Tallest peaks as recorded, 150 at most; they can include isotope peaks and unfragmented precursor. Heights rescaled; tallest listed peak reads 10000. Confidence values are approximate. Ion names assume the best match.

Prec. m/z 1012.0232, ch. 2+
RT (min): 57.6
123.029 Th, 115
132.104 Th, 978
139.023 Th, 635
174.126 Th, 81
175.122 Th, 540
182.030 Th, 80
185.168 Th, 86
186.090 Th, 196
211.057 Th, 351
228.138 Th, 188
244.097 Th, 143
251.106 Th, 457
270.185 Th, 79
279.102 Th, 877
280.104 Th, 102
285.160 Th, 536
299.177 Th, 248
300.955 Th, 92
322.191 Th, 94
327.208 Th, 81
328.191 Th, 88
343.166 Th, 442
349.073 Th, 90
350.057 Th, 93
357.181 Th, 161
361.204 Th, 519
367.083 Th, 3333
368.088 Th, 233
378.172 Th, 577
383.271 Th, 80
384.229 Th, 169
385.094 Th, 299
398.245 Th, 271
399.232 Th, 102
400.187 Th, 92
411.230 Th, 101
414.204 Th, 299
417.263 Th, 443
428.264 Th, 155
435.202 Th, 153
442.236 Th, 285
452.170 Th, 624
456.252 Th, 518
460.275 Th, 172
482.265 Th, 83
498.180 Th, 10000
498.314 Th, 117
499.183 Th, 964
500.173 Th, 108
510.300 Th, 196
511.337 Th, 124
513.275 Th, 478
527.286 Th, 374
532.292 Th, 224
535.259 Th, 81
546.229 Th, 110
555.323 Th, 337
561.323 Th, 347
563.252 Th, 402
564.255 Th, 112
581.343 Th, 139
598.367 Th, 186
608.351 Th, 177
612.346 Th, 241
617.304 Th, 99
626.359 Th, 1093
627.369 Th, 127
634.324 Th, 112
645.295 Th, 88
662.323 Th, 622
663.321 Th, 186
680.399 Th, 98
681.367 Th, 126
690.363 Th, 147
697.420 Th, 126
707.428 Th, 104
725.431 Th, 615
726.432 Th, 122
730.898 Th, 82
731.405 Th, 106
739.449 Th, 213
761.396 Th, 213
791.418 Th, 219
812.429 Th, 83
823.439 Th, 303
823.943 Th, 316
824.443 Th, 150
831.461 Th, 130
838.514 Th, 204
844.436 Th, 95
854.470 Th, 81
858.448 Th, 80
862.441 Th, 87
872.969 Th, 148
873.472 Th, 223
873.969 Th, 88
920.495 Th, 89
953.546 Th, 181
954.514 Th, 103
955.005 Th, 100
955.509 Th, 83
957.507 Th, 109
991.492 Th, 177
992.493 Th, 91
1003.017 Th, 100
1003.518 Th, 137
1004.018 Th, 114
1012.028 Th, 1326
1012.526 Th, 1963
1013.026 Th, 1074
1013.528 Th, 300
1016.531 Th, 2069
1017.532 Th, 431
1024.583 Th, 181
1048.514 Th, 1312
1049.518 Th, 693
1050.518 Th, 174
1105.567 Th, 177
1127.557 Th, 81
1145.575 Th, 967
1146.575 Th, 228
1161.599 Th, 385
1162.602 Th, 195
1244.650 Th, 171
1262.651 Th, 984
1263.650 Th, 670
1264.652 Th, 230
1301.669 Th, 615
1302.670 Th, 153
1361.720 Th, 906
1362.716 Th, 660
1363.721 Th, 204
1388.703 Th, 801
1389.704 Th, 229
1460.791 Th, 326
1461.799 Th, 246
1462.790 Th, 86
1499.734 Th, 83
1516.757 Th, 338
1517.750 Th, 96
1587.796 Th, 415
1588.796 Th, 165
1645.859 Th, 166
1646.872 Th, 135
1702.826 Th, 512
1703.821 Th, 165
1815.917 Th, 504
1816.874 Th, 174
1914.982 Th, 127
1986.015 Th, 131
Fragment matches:
ion	m/z
y1	175.122
a2	251.106
b2	279.102
b2 13C	280.104
internal VGQ	285.160
internal QVV	327.208
internal LDN	343.166
b3	378.172
internal VGQV	384.229
y3	417.263
y4	532.292
a5	535.259
b5-NH3	546.229
b5	563.252
b5 13C	564.255
b6-NH3	645.295
b6	662.323
b6 13C	663.321
y11^2	681.367
y12^2	730.898
y12^2 13C	731.405
b7	761.396
y14^2	823.439
y14^2 13C	823.943
y14^2 13C2	824.443
y6	831.461
b8-H2O	844.436
b8	862.441
y15^2	872.969
y15^2 13C	873.472
y15^2 13C2	873.969
y16^2	954.514
y7	991.492
y7 13C	992.493
p-H2O^2	1003.017
p-NH3^2	1003.518
p-NH3^2 13C	1004.018
p^2	1012.028
p^2 13C	1012.526
p^2 13C2	1013.026
p^2 13C3	1013.528
y8	1048.514
y8 13C	1049.518
y8 13C2	1050.518
y9	1161.599
y9 13C	1162.602
y10-H2O	1244.650
y10	1262.651
y10 13C	1263.650
y10 13C2	1264.652
y11	1361.720
y11 13C	1362.716
y11 13C2	1363.721
y12	1460.791
y12 13C	1461.799
y14	1645.859
y14 13C	1646.872
b15-H2O	1702.826
b15-H2O 13C	1703.821
Candidate: DYVGQVVTIGC[+57.0215]WLDNKR (confidence 99%)
Formula: C89H139N25O27S
Calculated mass: 2021.9993 Da
Explained intensity: 37%
Neutral mass: 2022.032 Da

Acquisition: Sample details: material: bacterial cells; medium: meat simulation medium; time: exponential growth phase. The proteins underwent trypsin digestion. Fragmentation by HCD; spectra measured on Q Exactive HF-X.